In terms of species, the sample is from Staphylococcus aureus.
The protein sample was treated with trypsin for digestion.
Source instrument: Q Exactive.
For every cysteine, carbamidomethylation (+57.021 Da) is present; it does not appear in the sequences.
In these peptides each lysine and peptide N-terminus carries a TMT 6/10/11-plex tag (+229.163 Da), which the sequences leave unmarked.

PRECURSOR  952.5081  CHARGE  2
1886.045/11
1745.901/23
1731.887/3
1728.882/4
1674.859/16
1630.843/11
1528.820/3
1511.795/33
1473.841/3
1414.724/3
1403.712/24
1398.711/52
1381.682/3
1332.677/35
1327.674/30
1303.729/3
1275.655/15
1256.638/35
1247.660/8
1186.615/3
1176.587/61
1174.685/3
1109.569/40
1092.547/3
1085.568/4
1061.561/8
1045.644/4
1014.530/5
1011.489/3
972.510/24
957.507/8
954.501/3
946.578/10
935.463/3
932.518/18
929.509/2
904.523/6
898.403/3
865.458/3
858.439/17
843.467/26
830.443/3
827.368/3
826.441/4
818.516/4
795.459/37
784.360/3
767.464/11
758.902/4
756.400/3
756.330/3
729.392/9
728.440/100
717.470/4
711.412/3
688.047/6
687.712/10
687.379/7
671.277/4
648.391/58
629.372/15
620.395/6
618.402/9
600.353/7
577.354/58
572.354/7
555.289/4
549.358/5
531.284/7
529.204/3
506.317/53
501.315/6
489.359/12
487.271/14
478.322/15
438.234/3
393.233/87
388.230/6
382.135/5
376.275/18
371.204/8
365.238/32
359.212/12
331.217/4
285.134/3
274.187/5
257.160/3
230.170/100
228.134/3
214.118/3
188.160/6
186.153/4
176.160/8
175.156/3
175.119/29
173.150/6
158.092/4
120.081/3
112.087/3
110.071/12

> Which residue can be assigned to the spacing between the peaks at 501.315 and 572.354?
The gap equals 71.039 and corresponds to alanine (A), which has a residue mass of 71.037.

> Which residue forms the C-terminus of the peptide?
Arginine [R].

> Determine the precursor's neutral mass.
Evaluating 2 × (m/z − 1.00728) gives 1903.002 Da.

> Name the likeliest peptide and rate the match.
{"YIAAFHEDVGALNVR": "90%"}

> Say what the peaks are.
whole tag 230.170, y7 728.440, b1 393.233, b8 1176.587, b3 577.354, b4 648.391, b2 506.317, y13 1398.711, y10 1109.569, b5 795.459, y11 1256.638, b10 1332.677, y14 1511.795, a1 365.238, y12 1327.674, y1 175.119, y8 843.467, y9 972.510, b11 1403.712, b6 932.518, a2 478.322, b9 1275.655, y6 629.372, H immonium 110.071, a5 767.464, b13 1630.843, a9 1247.660, y3-17 371.204, b7 1061.561, b7^2 531.284, y5 572.354, a6 904.523, a4 620.395, y3 388.230, y4 501.315, y2 274.187, a3 549.358, internal HED 382.135, y8-17 826.441, b12^2 758.902, y10^2 555.289, y1-17 158.092, R-17 immonium 112.087, y10-17 1092.547, y9-18 954.501, y14^2 756.400, F immonium 120.081, y7-17 711.412, b14^2 865.458, internal FH 285.134, y2-17 257.160, y13-17 1381.682, internal FHED 529.204, internal NV 214.118, internal LN 228.134

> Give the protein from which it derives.
Cysteine--tRNA ligase (cysS, Q932G0), residues 92 to 106.

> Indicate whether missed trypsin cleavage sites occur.
It has none.

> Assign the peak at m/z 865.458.
The ion b14^2 gives the peak at m/z 865.458; it corresponds to the first 14 residues (YIAAFHEDVGALNV), charge 2+.

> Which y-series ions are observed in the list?
y1, y2, y3, y4, y5, y6, y7, y8, y9, y10, y11, y12, y13 and y14.